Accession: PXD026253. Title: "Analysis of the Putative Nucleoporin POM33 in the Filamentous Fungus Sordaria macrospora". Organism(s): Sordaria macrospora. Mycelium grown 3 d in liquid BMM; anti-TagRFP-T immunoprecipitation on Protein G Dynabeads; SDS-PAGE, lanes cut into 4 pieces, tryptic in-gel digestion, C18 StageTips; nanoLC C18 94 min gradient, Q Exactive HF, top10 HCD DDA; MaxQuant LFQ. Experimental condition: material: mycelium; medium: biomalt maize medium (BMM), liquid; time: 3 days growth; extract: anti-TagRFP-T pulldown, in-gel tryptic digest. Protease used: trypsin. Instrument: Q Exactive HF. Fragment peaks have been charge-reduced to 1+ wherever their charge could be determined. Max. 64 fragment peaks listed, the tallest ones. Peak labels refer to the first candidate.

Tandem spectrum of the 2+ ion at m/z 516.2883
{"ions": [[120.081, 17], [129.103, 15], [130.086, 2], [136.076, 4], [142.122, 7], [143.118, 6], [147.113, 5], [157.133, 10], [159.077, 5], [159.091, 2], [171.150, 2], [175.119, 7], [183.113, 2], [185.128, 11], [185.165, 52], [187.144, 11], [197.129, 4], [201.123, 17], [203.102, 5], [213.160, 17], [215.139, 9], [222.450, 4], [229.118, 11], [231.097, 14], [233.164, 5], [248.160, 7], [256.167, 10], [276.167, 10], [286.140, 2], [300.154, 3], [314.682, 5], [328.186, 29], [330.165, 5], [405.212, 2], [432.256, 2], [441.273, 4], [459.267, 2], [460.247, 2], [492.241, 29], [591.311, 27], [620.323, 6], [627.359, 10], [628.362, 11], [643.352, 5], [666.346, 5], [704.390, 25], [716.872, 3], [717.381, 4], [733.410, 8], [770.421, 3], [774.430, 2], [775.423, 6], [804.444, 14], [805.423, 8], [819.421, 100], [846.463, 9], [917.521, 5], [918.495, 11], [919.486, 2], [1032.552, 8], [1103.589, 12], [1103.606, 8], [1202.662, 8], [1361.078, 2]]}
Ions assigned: y1 +R 175.119; y2 +T 276.167; y3 +E 405.212; y4 +S 492.241; y5 +V 591.311; y6 +L 704.390; y7 +D 819.421; y8 +V 918.495; b2 +LV 213.160; b3 +D 328.186; b4 +L 441.273; a2 185.165; internal DL-CO 201.123; internal ET-CO 203.102; internal DL 229.118; internal ET 231.097
Sequences that fit:
  LVDLVSETR (99%)
Modified residues: none
Elemental formula: C44H78N12O16
Precursor mass error: -3.7 ppm
Share of listed intensity explained: 55%
Bonds covered: 8 of 8
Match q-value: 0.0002
Protein match: Glycogen debranching enzyme (SMACR_01428, A0A8S8ZXT7)
Protein's organism: Sordaria macrospora
Precursor neutral mass: 1030.562 Da
Order taken from the database: none